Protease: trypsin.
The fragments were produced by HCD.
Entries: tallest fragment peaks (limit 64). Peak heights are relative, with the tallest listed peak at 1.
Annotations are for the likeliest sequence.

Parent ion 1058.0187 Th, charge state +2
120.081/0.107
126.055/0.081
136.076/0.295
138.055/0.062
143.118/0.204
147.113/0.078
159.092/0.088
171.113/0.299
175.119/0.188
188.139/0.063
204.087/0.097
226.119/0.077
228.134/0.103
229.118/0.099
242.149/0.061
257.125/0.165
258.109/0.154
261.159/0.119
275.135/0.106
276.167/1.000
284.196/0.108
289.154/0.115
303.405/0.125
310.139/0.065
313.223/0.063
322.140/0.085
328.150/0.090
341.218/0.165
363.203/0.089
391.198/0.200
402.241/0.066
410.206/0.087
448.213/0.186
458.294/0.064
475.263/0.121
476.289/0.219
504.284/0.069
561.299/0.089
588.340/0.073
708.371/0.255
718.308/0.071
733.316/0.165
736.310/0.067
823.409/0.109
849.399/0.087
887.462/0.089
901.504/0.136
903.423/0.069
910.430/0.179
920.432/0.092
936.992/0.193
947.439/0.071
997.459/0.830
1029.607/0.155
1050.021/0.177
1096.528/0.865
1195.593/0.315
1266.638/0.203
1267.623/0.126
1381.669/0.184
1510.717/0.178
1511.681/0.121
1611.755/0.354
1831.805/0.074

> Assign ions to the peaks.
175.119: y1 +R | 276.167: y2 +T | 391.198: y3 +D | 448.213: y4 +G | 561.299: y5 +L | 708.371: y6 +F | 823.409: y7 +D | 910.430: y8 +S | 997.459: y9 +S | 1096.528: y10 +V | 1195.593: y11 +V | 1266.638: y12 +A | 1381.669: y13 +D | 1510.717: y14 +E | 1611.755: y15 +T | 1831.805: y17 +GY | 171.113: b2 +GI | 284.196: b3 +L | 341.218: b4 +G | 504.284: b5 +Y | 849.399: b8 +TED | 920.432: b9 +A | 143.118: a2 | 313.223: a4 | 476.289: a5 | 261.159: internal FL | 322.140: internal GYT | 120.081: Imm-F | 136.076: Imm-Y

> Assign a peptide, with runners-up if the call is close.
GILGYTEDAVVSSDFLGDTR [99%]

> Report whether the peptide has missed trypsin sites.
Zero.

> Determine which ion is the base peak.
m/z 276.167 is identified as y2, representing the last 2 residues (TR), charge 1+.

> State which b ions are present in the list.
b2, b3, b4, b5, b8 and b9.

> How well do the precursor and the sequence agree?
m/z (calc) = 1058.0157; error = +2.9 ppm.